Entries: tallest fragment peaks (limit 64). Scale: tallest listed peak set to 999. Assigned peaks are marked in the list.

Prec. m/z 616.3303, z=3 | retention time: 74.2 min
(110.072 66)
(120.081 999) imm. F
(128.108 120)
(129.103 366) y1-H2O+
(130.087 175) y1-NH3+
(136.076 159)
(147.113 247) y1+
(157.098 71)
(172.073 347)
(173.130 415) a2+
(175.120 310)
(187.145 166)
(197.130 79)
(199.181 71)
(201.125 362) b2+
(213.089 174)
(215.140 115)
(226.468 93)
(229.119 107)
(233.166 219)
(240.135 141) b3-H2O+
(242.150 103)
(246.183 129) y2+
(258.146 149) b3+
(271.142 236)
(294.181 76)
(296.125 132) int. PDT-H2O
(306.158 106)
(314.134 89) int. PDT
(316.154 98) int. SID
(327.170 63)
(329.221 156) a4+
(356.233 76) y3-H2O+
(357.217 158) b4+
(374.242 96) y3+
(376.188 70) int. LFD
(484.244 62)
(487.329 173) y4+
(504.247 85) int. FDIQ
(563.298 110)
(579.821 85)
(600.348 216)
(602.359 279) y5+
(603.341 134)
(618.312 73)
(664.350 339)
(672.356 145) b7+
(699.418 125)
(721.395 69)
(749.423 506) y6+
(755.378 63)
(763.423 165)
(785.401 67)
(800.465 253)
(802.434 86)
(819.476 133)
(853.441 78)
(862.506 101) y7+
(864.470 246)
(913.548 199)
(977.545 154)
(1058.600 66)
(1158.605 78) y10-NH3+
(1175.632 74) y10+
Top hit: VTGVSIDPDTLFDIQVK
P(correct): 0.99
Formula: C83H135N19O28
Bonds covered: 11 of 16
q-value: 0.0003
Precursor neutral mass: 1845.969 Da
Stretches of unproven order: V1-T2, S5-D7, P8-T10

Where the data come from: Cleavage enzyme: trypsin. Peptide fragmentation: HCD.